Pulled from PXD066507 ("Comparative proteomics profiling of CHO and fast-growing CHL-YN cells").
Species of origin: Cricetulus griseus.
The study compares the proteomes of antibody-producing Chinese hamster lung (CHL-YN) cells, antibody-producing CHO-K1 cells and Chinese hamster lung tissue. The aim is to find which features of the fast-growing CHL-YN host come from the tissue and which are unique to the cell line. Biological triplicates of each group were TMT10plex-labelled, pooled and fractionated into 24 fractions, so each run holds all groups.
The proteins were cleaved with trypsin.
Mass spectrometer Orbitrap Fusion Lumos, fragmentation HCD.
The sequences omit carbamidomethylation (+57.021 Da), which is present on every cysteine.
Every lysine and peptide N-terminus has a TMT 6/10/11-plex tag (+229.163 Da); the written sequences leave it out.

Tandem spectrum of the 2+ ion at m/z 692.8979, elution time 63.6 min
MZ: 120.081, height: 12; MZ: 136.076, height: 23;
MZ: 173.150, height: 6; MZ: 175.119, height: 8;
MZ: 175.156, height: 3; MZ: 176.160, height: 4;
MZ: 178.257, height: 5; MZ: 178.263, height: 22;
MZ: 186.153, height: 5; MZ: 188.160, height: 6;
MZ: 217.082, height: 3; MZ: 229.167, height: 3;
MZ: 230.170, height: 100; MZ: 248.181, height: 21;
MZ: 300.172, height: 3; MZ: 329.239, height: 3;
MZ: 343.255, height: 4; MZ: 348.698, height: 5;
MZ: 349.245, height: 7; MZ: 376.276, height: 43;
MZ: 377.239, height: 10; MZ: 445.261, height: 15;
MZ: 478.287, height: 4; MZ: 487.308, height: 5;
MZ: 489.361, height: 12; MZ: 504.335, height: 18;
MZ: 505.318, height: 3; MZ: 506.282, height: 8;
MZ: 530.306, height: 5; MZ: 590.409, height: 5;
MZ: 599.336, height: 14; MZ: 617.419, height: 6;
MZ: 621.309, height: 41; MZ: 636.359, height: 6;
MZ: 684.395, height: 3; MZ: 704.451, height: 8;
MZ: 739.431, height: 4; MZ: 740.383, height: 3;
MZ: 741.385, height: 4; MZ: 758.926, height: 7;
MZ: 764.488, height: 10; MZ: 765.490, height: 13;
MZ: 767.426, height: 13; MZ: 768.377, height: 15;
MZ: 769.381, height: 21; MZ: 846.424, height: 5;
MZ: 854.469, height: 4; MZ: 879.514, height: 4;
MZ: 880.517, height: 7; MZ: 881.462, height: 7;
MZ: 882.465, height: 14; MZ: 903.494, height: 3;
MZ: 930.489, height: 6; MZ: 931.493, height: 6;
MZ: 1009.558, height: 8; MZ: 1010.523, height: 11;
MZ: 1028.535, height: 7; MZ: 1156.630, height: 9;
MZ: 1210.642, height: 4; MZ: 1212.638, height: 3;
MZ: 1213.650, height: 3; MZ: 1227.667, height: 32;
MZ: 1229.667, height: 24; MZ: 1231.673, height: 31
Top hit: FEDFIQK
Assignment confidence: 99%
Theoretical neutral mass: 1383.7804 Da
Matched intensity: 40%
Bonds covered: 6 of 6
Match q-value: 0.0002
Observed mass: 1383.781 Da
Fragment assignments: {"230.17": "intact tag", "376.28": "y1", "621.31": "b3", "504.34": "y2", "768.38": "b4", "120.08": "imm. F", "764.49": "y4", "377.24": "b1", "506.28": "b2", "349.25": "a1", "881.46": "b5", "617.42": "y3", "487.31": "y2-NH3", "478.29": "a2", "879.51": "y5", "740.38": "a4"}